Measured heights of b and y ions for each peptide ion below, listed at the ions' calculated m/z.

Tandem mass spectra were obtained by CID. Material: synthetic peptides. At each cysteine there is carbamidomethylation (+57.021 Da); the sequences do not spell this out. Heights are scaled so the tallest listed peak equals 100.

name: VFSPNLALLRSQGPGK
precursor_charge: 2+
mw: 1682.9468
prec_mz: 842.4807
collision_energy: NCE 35
masses: [247.1441,301.1870,334.1761,358.2085,431.2289,478.2878,486.2671,545.2719,556.3348,570.3484,573.2991,599.8508,627.3699,658.3559,675.8962,692.3908,719.4122,729.3930,729.4002,769.4279,792.9465,955.5612,955.5684,1026.6055,1111.6622,1139.6896,1198.6942,1253.7324,1326.7528,1350.7852,1383.7743,1437.8173,1480.8270,1537.8485]
heights: [0.7,4.3,2.0,10.1,5.5,0.7,2.1,1.7,1.5,4.0,10.7,1.3,3.4,4.5,100.0,3.1,76.5,25.7,25.7,4.2,17.9,28.4,28.4,29.5,12.0,5.9,4.9,3.1,13.7,8.6,9.6,4.3,0.3,1.8]
assignment: ["b2","y3","b3","y4","b4","y9++","y5","b5","b10++","y11++","y6","b11++","y12++","b6","y13++","b13++","y14++","b7","y7","b15++","y15++","b9","y9","y10","b10","y11","b11","y12","b12","y13","b13","y14","b14","b15"]

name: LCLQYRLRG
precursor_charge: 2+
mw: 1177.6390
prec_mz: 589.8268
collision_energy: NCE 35
masses: [232.1404,251.1664,274.1220,332.6981,345.2245,387.2061,396.7274,417.7182,453.2694,474.2602,501.3256,515.2646,533.2847,664.3889,678.3279,792.4475,834.4291,905.5316,947.5131,1065.5623,1103.6143]
heights: [8.0,3.1,87.6,1.5,28.6,22.4,9.5,2.1,39.3,4.7,6.6,22.2,100.0,7.5,5.2,8.5,29.8,9.1,9.1,8.0,0.2]
assignment: ["y2","y4++","b2","y5++","y3","b3","y6++","b6++","y7++","b7++","y4","b4","y8++","y5","b5","y6","b6","y7","b7","y8","b8"]

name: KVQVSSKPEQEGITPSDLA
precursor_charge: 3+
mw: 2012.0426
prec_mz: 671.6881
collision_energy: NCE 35
masses: [203.1390,228.1525,228.1707,271.6685,315.1845,318.1660,379.2320,405.1980,455.2976,492.2797,502.2508,542.3297,556.3090,603.2985,620.8303,629.3617,692.8514,705.8830,716.3825,736.3674,756.4069,757.4567,773.4039,829.4176,848.4492,893.4469,902.4465,905.9627,942.9811,962.5048,1030.5051,1111.6106,1256.6005]
heights: [0.3,0.1,0.1,0.1,0.4,0.2,0.6,0.2,1.7,0.7,30.2,0.9,2.2,19.4,5.3,1.9,0.2,63.5,0.4,1.1,100.0,26.2,1.1,0.4,5.6,0.5,0.2,96.4,3.6,6.1,0.4,0.1,0.1]
assignment: ["y2","b4++","b2","b5++","b6++","y3","b7++","y4","b4","b9++","y5","b5","b10++","y6","b11++","b6","y13++","b13++","y7","y14++","b14++","b7","y8","y16++","b16++","y17++","y9","b17++","y18++","b18++","y10","b10","y12"]

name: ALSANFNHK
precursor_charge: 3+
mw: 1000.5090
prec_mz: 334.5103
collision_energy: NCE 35
masses: [147.1128,185.1284,272.1605,273.1452,284.1717,343.1976,398.2146,409.2012,428.2090,457.2405,465.7432,545.2831,604.3090,659.3260,730.3631,817.3951]
heights: [1.4,67.6,2.0,1.7,0.7,0.1,2.3,100.0,5.2,69.3,45.8,2.1,0.1,3.0,0.4,0.1]
assignment: ["y1","b2","b3","y4++","y2","b4","y3","y7++","b8++","b5","y8++","y4","b6","y5","y6","y7"]

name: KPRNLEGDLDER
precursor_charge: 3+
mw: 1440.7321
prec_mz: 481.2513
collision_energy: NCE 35
masses: [152.5844,175.1190,210.0979,226.1550,248.6532,266.6399,304.1616,305.1952,324.1534,352.6641,369.7165,382.2561,398.2272,419.1885,455.7407,473.7274,496.2990,512.2827,532.2725,569.7962,609.3831,634.3175,647.2995,657.3259,704.3210,738.4257,795.4471,833.3635,910.4741,946.4476,1023.5582,1060.4906,1138.5851]
heights: [0.1,7.0,0.1,0.8,0.3,0.8,87.0,14.1,0.4,1.0,11.0,0.6,3.0,7.3,15.2,0.2,0.7,5.5,8.9,86.6,4.4,4.2,2.9,100.0,17.2,2.2,0.4,1.9,0.4,0.3,0.1,0.2,0.1]
assignment: ["y2++","y1","y3++","b2","b4++","y4++","y2","b5++","y5++","y6++","b6++","b3","b7++","y3","b8++","y8++","b4","b9++","y4","b10++","b5","b11++","y5","y11++","y6","b6","b7","y7","b8","y8","b9","y9","b10"]

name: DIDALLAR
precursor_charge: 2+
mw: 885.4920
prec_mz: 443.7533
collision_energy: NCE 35
masses: [175.1190,229.1183,246.1561,272.1843,329.6978,344.1452,359.2401,386.2398,415.1823,472.3242,528.2664,543.3613,641.3505,658.3882,712.3876,771.4723]
heights: [2.1,30.2,15.0,0.2,0.8,10.4,24.5,0.2,14.4,18.2,19.0,12.5,13.3,100.0,4.2,0.1]
assignment: ["y1","b2","y2","y5++","y6++","b3","y3","y7++","b4","y4","b5","y5","b6","y6","b7","y7"]